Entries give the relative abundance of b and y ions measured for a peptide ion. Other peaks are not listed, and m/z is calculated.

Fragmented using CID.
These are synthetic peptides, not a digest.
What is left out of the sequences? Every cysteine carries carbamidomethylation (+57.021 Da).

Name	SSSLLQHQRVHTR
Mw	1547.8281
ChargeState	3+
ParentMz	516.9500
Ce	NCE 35
(175.071; 4.3) [b2]
(175.119; 4.3) [y1]
(207.116; 0.1) [y3^2]
(256.651; 0.2) [y4^2]
(262.103; 1.8) [b3]
(276.167; 0.6) [y2]
(334.701; 3.8) [y5^2]
(375.187; 2.4) [b4]
(377.198; 0.2) [b7^2]
(398.730; 15.2) [y6^2]
(413.226; 2.5) [y3]
(467.260; 17.7) [y7^2]
(488.271; 23.4) [b5]
(512.294; 1.7) [y4]
(531.289; 28.7) [y8^2]
(568.812; 1.7) [b10^2]
(587.831; 43.8) [y9^2]
(616.330; 1.5) [b6]
(637.342; 1.1) [b11^2]
(644.373; 41.1) [y10^2]
(668.395; 0.1) [y5]
(687.865; 100.0) [b12^2]
(687.889; 100.0) [y11^2]
(731.405; 9.1) [y12^2]
(753.389; 3.0) [b7]
(796.454; 0.1) [y6]
(881.448; 0.7) [b8]
(933.513; 0.1) [y7]
(1037.549; 0.1) [b9]
(1136.617; 0.1) [b10]

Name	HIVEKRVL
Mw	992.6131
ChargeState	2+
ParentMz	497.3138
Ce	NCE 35
(231.170; 0.6) [y2]
(240.134; 0.1) [b4^2]
(251.150; 37.6) [b2]
(258.187; 0.1) [y4^2]
(304.182; 0.2) [b5^2]
(322.708; 0.3) [y5^2]
(350.219; 3.3) [b3]
(372.242; 1.6) [y6^2]
(382.232; 4.1) [b6^2]
(387.271; 2.9) [y3]
(428.784; 21.4) [y7^2]
(431.767; 8.2) [b7^2]
(479.261; 12.5) [b4]
(515.366; 18.8) [y4]
(607.356; 0.8) [b5]
(644.409; 14.0) [y5]
(743.477; 100.0) [y6]
(763.457; 0.5) [b6]
(856.561; 9.2) [y7]
(862.526; 0.2) [b7]

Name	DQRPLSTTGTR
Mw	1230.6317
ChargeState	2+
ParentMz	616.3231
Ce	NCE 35
(175.119; 0.1) [y1]
(244.093; 0.3) [b2]
(268.145; 0.5) [y5^2]
(276.167; 0.1) [y2]
(333.188; 0.1) [y3]
(349.185; 0.1) [b6^2]
(368.203; 0.1) [y7^2]
(400.194; 1.1) [b3]
(416.730; 0.2) [y8^2]
(434.236; 0.1) [y4]
(450.233; 0.1) [b8^2]
(478.743; 0.1) [b9^2]
(494.780; 1.4) [y9^2]
(497.247; 0.1) [b4]
(529.267; 0.1) [b10^2]
(535.283; 0.2) [y5]
(558.810; 100.0) [y10^2]
(610.331; 0.2) [b5]
(622.315; 0.3) [y6]
(697.363; 0.2) [b6]
(735.400; 0.2) [y7]
(798.410; 0.2) [b7]
(832.452; 5.3) [y8]
(899.458; 0.3) [b8]
(956.480; 0.2) [b9]
(988.553; 0.1) [y9]
(1057.527; 0.6) [b10]
(1116.612; 0.1) [y10]

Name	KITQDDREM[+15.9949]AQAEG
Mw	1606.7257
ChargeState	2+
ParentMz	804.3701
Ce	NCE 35
(242.186; 1.9) [b2]
(276.119; 1.4) [y3]
(343.234; 0.5) [b3]
(404.178; 1.4) [y4]
(454.201; 1.2) [y8^2]
(475.215; 1.3) [y5]
(511.714; 3.1) [y9^2]
(569.227; 5.4) [y10^2]
(586.320; 20.6) [b5]
(602.785; 10.2) [b10^2]
(622.250; 0.8) [y6]
(633.257; 2.4) [y11^2]
(666.814; 24.0) [b11^2]
(701.346; 19.5) [b6]
(702.333; 50.0) [b12^2]
(740.323; 19.7) [y13^2]
(751.293; 8.1) [y7]
(766.854; 100.0) [b13^2]
(857.448; 6.5) [b7]
(907.394; 17.0) [y8]
(986.490; 12.5) [b8]
(1022.421; 25.1) [y9]
(1133.526; 8.2) [b9]
(1137.448; 12.5) [y10]
(1204.563; 10.8) [b10]
(1265.506; 0.9) [y11]
(1332.621; 2.5) [b11]
(1366.554; 23.8) [y12]
(1403.658; 1.2) [b12]
(1479.638; 5.2) [y13]

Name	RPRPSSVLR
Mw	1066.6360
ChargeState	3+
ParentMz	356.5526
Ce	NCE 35
(175.119; 34.4) [y1]
(194.139; 3.5) [y3^2]
(205.635; 17.7) [b3^2]
(254.161; 15.4) [b2]
(281.171; 0.4) [y5^2]
(288.203; 18.6) [y2]
(297.677; 2.3) [b5^2]
(329.698; 18.0) [y6^2]
(341.193; 12.0) [b6^2]
(387.271; 15.2) [y3]
(390.727; 28.2) [b7^2]
(407.748; 7.0) [y7^2]
(410.262; 5.0) [b3]
(447.269; 79.9) [b8^2]
(456.275; 100.0) [y8^2]
(474.303; 21.9) [y4]
(507.315; 0.2) [b4]
(561.336; 9.4) [y5]
(594.347; 0.1) [b5]
(658.388; 21.7) [y6]
(681.379; 0.1) [b6]
(780.448; 1.4) [b7]
(814.489; 0.1) [y7]

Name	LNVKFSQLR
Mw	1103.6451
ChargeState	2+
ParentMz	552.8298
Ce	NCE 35
(175.119; 2.1) [y1]
(228.134; 39.6) [b2]
(228.152; 39.6) [b4^2]
(252.150; 0.1) [y4^2]
(288.203; 2.2) [y2]
(301.687; 0.1) [b5^2]
(327.203; 12.6) [b3]
(345.203; 0.1) [b6^2]
(389.732; 10.3) [y6^2]
(409.232; 0.1) [b7^2]
(416.262; 3.8) [y3]
(439.266; 28.7) [y7^2]
(455.298; 3.2) [b4]
(465.774; 0.4) [b8^2]
(496.288; 26.6) [y8^2]
(503.294; 30.6) [y4]
(602.366; 9.1) [b5]
(650.362; 100.0) [y5]
(689.398; 1.3) [b6]
(778.457; 52.1) [y6]
(817.457; 1.7) [b7]
(877.525; 18.6) [y7]
(930.541; 3.4) [b8]
(991.568; 0.8) [y8]

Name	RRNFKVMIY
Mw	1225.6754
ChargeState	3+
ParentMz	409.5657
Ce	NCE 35
(157.108; 0.5) [b2^2]
(182.081; 23.2) [y1]
(214.130; 0.2) [b3^2]
(287.664; 0.2) [b4^2]
(295.165; 6.6) [y2]
(313.210; 0.3) [b2]
(351.712; 0.7) [b5^2]
(400.722; 10.6) [y6^2]
(401.246; 6.3) [b6^2]
(426.206; 0.1) [y3]
(427.252; 0.4) [b3]
(457.744; 3.7) [y7^2]
(466.766; 22.2) [b7^2]
(523.308; 100.0) [b8^2]
(525.274; 0.6) [y4]
(535.794; 0.3) [y8^2]
(574.321; 0.7) [b4]
(653.369; 0.1) [y5]
(800.438; 0.1) [y6]
(801.484; 0.3) [b6]
(914.480; 0.1) [y7]
(932.525; 0.1) [b7]

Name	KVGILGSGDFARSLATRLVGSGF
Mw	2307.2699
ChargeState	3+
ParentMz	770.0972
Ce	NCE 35
(223.108; 0.2) [y2]
(228.171; 0.5) [b2]
(256.184; 0.1) [b5^2]
(285.192; 0.4) [b3]
(310.140; 0.2) [y3]
(328.211; 0.1) [b7^2]
(367.161; 0.7) [y4]
(368.211; 0.2) [y7^2]
(398.276; 2.1) [b4]
(414.235; 0.1) [b9^2]
(418.735; 0.1) [y8^2]
(454.253; 0.1) [y9^2]
(466.230; 0.6) [y5]
(487.769; 0.1) [b10^2]
(511.360; 3.4) [b5]
(523.287; 0.1) [b11^2]
(554.311; 0.1) [y11^2]
(568.382; 0.7) [b6]
(579.314; 0.5) [y6]
(601.338; 1.5) [b12^2]
(632.362; 0.5) [y12^2]
(644.854; 0.4) [b13^2]
(655.414; 0.8) [b7]
(667.881; 1.0) [y13^2]
(701.396; 1.0) [b14^2]
(712.435; 1.1) [b8]
(735.415; 1.0) [y7]
(736.915; 0.6) [b15^2]
(741.415; 44.2) [y14^2]
(787.438; 0.3) [b16^2]
(798.928; 1.6) [y15^2]
(827.439; 13.9) [y16^2]
(827.462; 13.9) [b9]
(836.462; 1.0) [y8]
(865.489; 0.5) [b17^2]
(870.955; 4.4) [y17^2]
(899.466; 60.7) [y18^2]
(907.500; 2.4) [y9]
(922.031; 0.3) [b18^2]
(956.008; 67.3) [y19^2]
(971.565; 0.7) [b19^2]
(974.531; 0.5) [b10]
(1000.076; 0.7) [b20^2]
(1012.550; 8.5) [y20^2]
(1020.584; 1.2) [y10]
(1041.061; 100.0) [y21^2]
(1043.592; 1.7) [b21^2]
(1045.568; 0.5) [b11]
(1072.103; 3.3) [b22^2]
(1090.595; 57.2) [y22^2]
(1107.616; 1.5) [y11]
(1201.669; 0.1) [b12]
(1263.717; 0.1) [y12]
(1288.701; 0.1) [b13]
(1334.754; 0.1) [y13]
(1401.785; 0.1) [b14]
(1481.822; 0.3) [y14]
(1740.903; 0.1) [y17]

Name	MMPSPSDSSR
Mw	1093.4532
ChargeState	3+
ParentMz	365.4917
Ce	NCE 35
(175.095; 11.5) [y3^2]
(175.119; 11.5) [y1]
(232.609; 45.6) [y4^2]
(262.151; 21.9) [y2]
(263.088; 48.1) [b2]
(276.125; 11.4) [y5^2]
(349.183; 86.7) [y3]
(360.141; 5.7) [b3]
(368.167; 1.0) [y7^2]
(416.693; 22.7) [y8^2]
(447.173; 10.6) [b4]
(464.210; 100.0) [y4]
(482.214; 44.2) [y9^2]
(544.226; 20.4) [b5]
(551.242; 45.4) [y5]
(631.258; 3.5) [b6]
(746.285; 2.4) [b7]
(832.380; 0.5) [y8]

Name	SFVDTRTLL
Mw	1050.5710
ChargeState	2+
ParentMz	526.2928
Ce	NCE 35
(235.108; 52.2) [b2]
(245.186; 6.3) [y2]
(302.195; 0.2) [y5^2]
(334.176; 21.9) [b3]
(346.234; 3.9) [y3]
(353.680; 0.4) [b6^2]
(404.203; 5.2) [b7^2]
(409.243; 21.1) [y7^2]
(449.203; 9.3) [b4]
(460.745; 100.0) [b8^2]
(482.777; 3.6) [y8^2]
(502.335; 7.8) [y4]
(550.251; 3.7) [b5]
(603.382; 20.1) [y5]
(706.352; 13.4) [b6]
(718.409; 71.8) [y6]
(807.400; 17.9) [b7]
(817.478; 97.8) [y7]
(920.484; 37.1) [b8]
(964.546; 0.2) [y8]

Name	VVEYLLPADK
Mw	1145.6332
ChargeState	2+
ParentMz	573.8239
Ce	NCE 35
(199.144; 18.9) [b2]
(262.140; 1.1) [y2]
(272.160; 0.1) [y5^2]
(328.187; 11.9) [b3]
(333.177; 1.3) [y3]
(410.234; 0.1) [y7^2]
(430.230; 100.0) [y4]
(474.755; 11.4) [y8^2]
(491.250; 14.2) [b4]
(524.290; 2.6) [y9^2]
(543.314; 62.8) [y5]
(604.334; 39.5) [b5]
(656.398; 29.0) [y6]
(717.418; 70.7) [b6]
(814.471; 1.2) [b7]
(819.461; 42.5) [y7]
(885.508; 1.2) [b8]
(948.504; 97.7) [y8]
(1000.535; 2.7) [b9]
(1047.572; 2.3) [y9]

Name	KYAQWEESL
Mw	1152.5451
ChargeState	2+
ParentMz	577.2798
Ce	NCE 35
(219.134; 53.8) [y2]
(246.134; 1.1) [b4^2]
(292.166; 3.4) [b2]
(339.174; 0.6) [b5^2]
(348.177; 14.0) [y3]
(363.203; 17.6) [b3]
(468.217; 9.3) [b7^2]
(477.219; 34.6) [y4]
(491.261; 48.9) [b4]
(511.733; 71.0) [b8^2]
(663.298; 59.5) [y5]
(677.341; 54.0) [b5]
(791.357; 20.6) [y6]
(806.383; 44.4) [b6]
(862.394; 10.4) [y7]
(935.426; 100.0) [b7]
(1022.458; 41.9) [b8]
(1025.457; 1.2) [y8]

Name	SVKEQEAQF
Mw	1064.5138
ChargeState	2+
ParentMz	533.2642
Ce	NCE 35
(166.086; 12.2) [y1]
(187.108; 13.4) [b2]
(286.656; 0.6) [b5^2]
(294.145; 26.0) [y2]
(315.203; 4.6) [b3]
(351.177; 1.7) [b6^2]
(365.182; 13.3) [y3]
(386.695; 13.7) [b7^2]
(440.214; 6.8) [y7^2]
(444.245; 7.4) [b4]
(450.725; 100.0) [b8^2]
(489.748; 6.1) [y8^2]
(494.225; 29.1) [y4]
(572.304; 35.8) [b5]
(622.283; 4.0) [y5]
(701.346; 30.7) [b6]
(751.326; 16.9) [y6]
(772.384; 51.8) [b7]
(879.421; 46.6) [y7]
(900.442; 43.9) [b8]